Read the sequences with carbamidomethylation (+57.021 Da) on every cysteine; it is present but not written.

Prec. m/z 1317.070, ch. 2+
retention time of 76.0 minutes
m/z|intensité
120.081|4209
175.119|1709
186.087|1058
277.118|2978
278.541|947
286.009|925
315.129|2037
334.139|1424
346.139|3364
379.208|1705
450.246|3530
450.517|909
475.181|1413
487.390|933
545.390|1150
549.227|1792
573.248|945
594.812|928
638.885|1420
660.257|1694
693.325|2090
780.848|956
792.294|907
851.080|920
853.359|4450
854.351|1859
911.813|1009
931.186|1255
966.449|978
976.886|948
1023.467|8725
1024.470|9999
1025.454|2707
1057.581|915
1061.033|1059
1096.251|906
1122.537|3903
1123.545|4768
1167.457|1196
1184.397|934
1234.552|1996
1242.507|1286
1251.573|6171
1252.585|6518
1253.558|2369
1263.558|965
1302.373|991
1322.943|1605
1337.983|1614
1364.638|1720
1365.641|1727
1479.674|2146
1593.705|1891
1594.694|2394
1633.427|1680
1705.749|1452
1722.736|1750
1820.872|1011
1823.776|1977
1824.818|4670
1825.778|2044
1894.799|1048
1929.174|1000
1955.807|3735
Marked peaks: 1024.470 y9 M+1, 1023.467 y9, 1252.585 y11 M+1, 1251.573 y11, 1123.545 y10 M+1, 1824.818 y16, 853.359 y7, 120.081 imm. F, 1122.537 y10, 450.246 y4, 346.139 b3-H2O, 277.118 int FE, 1594.694 y14, 1479.674 y13, 693.325 y6, 315.129 int EGQ, 1234.552 y11-NH3, 1365.641 y12 M+1, 1364.638 y12, 175.119 y1, 379.208 y3, 660.257 b6-H2O, 1705.749 y15-H2O, 334.139 int FEG, 475.181 b4-H2O, 186.087 int GQ, 966.449 y8, 792.294 b7-NH3
Candidates:
1. ESFEGQMTEDN[Deamidated]IEVGICNEAGFR, 45%
2. ESFEGQMTEDNIEVGICNEAGFR picked at isotope +1, 45%
Protein: Proteasome subunit alpha type-2 (PSMA2, P25787)
Position in protein: 197-219
Measured neutral mass: 2632.125 Da

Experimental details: Sample: Homo sapiens. The sample: clinical group: histologically normal; time: adult; material: retina; extract: basic reversed-phase peptide fractionation; method: basic reversed-phase fractionation, LTQ Orbitrap Elite; fraction: 23. The peptides result from digestion with trypsin. Which fragmentation method? HCD.